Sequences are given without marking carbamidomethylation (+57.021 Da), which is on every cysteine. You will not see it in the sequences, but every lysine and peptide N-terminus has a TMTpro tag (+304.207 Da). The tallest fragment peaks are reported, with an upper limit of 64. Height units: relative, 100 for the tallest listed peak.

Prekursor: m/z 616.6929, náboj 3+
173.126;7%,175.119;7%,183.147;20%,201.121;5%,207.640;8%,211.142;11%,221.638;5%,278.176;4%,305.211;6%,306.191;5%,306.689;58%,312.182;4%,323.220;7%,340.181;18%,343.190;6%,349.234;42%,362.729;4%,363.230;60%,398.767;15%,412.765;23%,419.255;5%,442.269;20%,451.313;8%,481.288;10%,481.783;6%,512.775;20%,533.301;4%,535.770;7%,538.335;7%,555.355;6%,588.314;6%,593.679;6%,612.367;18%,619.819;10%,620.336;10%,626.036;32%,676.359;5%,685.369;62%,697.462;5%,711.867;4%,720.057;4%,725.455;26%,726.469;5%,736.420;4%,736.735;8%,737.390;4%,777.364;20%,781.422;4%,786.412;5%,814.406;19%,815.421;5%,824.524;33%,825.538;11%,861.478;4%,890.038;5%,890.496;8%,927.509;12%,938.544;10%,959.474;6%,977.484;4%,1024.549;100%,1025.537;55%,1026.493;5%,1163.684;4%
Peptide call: HLGLVPLEPGGWLR [secure]
Modifications: only the fixed ones
Molecular formula: C81[13C]7H139N21[15N]2O20
Calculated mass: 1847.0742 Da
Share of listed intensity explained: 59%
Bond coverage: 10 of 13
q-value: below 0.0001
Protein: Insulin receptor substrate 4 (IRS4, O14654)
Protein positions: 360-373
Taxon: Homo sapiens
Neutral mass: 1847.057 Da
Order not fixed by the main ion series: G10-L13
Fragment matches:
mz,ion
1024.549,y9
685.369,y6
363.230,b4^2
306.689,b3^2
824.524,b5
725.455,b4
412.765,b5^2
183.147,int. PL-CO
512.775,y9^2
442.269,b1
814.406,y7
612.367,b3
340.181,int. PLE
927.509,y8
211.142,int. PL
175.119,y1
305.211,intact tag
343.190,y6^2
555.355,b2
588.314,y5
221.638,b1^2
697.462,a4
278.176,b2^2
1163.684,b8

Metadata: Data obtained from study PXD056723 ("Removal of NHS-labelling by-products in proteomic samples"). Organisms in this study: Homo sapiens and Bos taurus. The sample: strain: Expi293; material: cell line tryptic peptides; treatment: Tris quench. Protein digestion was performed with trypsin. Instrument: Orbitrap Ascend; fragmentation: HCD.